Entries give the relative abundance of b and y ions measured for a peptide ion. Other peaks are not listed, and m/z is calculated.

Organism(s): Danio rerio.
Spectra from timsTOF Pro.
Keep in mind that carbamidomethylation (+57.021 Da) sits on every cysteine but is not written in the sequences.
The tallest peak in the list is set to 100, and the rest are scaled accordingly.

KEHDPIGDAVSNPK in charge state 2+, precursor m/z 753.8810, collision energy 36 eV
244.166/99 <y2>
358.208/26 <y3>
395.204/47 <b3>
445.241/36 <y4>
510.231/100 <b4>
544.309/19 <y5>
607.283/14 <b5>
615.346/34 <y6>
720.367/36 <b6>
730.373/30 <y7>
777.389/18 <b7>
787.394/29 <y8>
892.416/30 <b8>
997.531/34 <y10>
1062.521/27 <b10>
1112.558/9 <y11>
1149.553/8 <b11>
1263.596/7 <b12>

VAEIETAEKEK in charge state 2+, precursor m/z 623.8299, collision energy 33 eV
276.155/6 <y2>
300.155/27 <b3>
404.250/29 <y3>
413.239/21 <b4>
533.293/39 <y4>
542.282/9 <b5>
604.330/34 <y5>
643.330/2 <b6>
705.378/84 <y6>
714.367/3 <b7>
834.420/100 <y7>
843.409/6 <b8>
947.504/46 <y8>
971.504/4 <b9>
1076.547/28 <y9>
1100.547/1 <b10>
1147.584/13 <y10>

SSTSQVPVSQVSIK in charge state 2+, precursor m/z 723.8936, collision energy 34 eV
260.197/31 <y2>
276.119/26 <b3>
347.229/11 <y3>
363.151/21 <b4>
446.297/15 <y4>
491.210/100 <b5>
574.356/14 <y5>
590.278/73 <b6>
661.388/24 <y6>
687.331/12 <b7>
760.456/18 <y7>
786.399/30 <b8>
857.509/33 <y8>
956.578/6 <y9>
1084.636/15 <y10>
1171.668/34 <y11>

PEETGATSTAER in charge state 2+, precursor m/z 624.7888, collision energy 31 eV
227.103/100 <b2>
356.145/27 <b3>
375.199/20 <y3>
457.193/55 <b4>
476.246/62 <y4>
514.214/9 <b5>
563.278/48 <y5>
585.251/44 <b6>
664.326/54 <y6>
686.299/48 <b7>
735.363/67 <y7>
773.331/11 <b8>
792.385/72 <y8>
893.432/61 <y9>
1022.475/26 <y10>
1074.459/9 <b11>
1151.517/37 <y11>